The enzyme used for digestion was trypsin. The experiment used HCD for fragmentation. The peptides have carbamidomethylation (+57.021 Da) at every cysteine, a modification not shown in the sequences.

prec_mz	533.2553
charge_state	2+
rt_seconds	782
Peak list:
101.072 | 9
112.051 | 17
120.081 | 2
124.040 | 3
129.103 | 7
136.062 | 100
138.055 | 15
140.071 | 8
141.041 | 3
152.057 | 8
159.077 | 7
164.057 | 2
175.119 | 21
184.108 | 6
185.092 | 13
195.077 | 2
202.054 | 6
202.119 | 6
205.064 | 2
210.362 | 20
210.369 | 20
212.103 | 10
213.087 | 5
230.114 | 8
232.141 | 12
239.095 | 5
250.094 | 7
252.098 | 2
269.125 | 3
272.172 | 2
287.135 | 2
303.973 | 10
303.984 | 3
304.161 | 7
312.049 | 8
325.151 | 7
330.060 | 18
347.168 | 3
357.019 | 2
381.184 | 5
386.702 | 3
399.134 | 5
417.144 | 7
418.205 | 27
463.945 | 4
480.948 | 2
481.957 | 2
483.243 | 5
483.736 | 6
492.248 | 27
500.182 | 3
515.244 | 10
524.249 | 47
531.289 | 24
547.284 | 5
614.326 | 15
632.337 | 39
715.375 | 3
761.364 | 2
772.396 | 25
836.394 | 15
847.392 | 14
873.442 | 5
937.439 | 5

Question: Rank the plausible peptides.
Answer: QTGM(ox)TLNER (99%)

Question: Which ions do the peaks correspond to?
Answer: 175.12 y(1) +R, 304.16 y(2) +E, 418.21 y(3) +N, 531.29 y(4) +L, 632.34 y(5) +T, 836.39 y(7) +GM(ox), 937.44 y(8) +T, 230.11 b(2) +QT, 287.14 b(3) +G, 614.33 y(5)-H2O, 715.38 y(6)-CH4SO, 761.36 y(6)-H2O, 381.18 y(6)-H2O²⁺, 772.40 y(7)-CH4SO, 873.44 y(8)-CH4SO, 212.10 b(2)-H2O, 213.09 b(2)-NH3, 269.13 b(3)-H2O, 417.14 b(4)-NH3, 101.07 a(1), 202.12 a(2), 524.25 p-H2O²⁺

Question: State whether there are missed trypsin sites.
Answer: No missed cleavages.

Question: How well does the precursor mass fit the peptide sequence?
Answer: Calculated m/z: 533.2533; error: +3.7 ppm.

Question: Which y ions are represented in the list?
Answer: y1, y2, y3, y4, y5, y7 and y8.